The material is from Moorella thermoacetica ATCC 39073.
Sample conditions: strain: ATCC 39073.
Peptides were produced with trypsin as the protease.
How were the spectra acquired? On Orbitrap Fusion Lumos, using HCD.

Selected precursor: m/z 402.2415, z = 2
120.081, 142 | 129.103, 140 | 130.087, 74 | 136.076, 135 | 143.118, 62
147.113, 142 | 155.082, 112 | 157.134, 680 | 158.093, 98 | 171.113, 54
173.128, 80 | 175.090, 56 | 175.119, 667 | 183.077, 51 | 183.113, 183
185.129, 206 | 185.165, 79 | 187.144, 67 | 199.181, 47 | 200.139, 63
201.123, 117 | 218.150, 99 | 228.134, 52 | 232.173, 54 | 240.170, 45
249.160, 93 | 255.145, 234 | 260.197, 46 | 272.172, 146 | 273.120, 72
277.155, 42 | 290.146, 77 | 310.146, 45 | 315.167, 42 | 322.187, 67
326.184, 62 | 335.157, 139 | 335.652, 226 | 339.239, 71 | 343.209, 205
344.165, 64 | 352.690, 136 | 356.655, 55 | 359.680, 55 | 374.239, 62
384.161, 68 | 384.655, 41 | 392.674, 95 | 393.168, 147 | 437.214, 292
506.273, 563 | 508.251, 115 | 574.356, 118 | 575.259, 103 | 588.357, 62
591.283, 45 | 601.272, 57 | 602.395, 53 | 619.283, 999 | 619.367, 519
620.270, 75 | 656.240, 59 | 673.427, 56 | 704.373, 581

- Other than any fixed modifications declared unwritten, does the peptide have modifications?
  No modification to report.

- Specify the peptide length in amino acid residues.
  7 amino acid residues.

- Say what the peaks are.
  175.12 is y1 +R, 272.17 is y2 +P, 343.21 is y3 +A, 506.27 is y4 +Y, 185.13 is b2 +AI, 158.09 is y1-NH3, 255.15 is y2-NH3, 326.18 is y3-NH3, 157.13 is a2, 136.08 is Y immonium

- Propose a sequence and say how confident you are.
  1) AILYAPR	0.99